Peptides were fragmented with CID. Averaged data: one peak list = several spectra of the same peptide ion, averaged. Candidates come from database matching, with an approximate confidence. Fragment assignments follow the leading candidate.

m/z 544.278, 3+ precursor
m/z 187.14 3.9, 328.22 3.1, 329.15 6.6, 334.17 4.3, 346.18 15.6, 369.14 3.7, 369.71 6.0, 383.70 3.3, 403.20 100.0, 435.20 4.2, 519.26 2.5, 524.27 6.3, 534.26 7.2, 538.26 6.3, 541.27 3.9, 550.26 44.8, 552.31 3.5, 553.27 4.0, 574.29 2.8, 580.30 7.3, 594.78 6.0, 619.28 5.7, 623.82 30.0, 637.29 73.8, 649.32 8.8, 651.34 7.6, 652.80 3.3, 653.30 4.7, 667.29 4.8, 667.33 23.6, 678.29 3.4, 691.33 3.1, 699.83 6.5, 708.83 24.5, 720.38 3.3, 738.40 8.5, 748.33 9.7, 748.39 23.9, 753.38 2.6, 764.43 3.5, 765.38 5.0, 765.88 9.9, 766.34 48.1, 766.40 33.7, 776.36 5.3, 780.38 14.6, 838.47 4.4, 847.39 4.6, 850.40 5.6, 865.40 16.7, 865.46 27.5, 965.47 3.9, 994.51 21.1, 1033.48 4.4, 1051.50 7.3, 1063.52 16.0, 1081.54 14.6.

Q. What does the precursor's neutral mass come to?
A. Result 1629.812 Da; calc: (m/z − 1.00728) × 3.

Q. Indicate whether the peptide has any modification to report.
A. No, nothing to report.

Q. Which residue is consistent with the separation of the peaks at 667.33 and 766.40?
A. gap=99.07; residue=valine (V); residue mass=99.07

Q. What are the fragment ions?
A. {"346.18": "y4", "403.20": "y5", "550.26": "y6", "637.29": "y7", "766.34": "y8", "865.40": "y9", "1051.50": "y11", "594.78": "y12^2", "435.20": "y13^3", "708.83": "y14^2", "765.38": "y15^2", "328.22": "b3", "580.30": "b5", "667.33": "b6", "334.17": "b6^2", "766.40": "b7", "383.70": "b7^2", "865.46": "b8", "994.51": "b9", "1081.54": "b10", "541.27": "b10^2", "329.15": "y4-NH3", "619.28": "y7-H2O", "748.33": "y8-H2O", "847.39": "y9-H2O", "1033.48": "y11-H2O", "699.83": "y14-H2O^2", "649.32": "b6-H2O", "748.39": "b7-H2O", "1063.52": "b10-H2O", "691.33": "b14-H2O^2", "187.14": "a2", "552.31": "a5", "738.40": "a7", "538.26": "prec-H2O^3"}

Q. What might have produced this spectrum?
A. TLIDHSVVESFGGGGR, probability 99%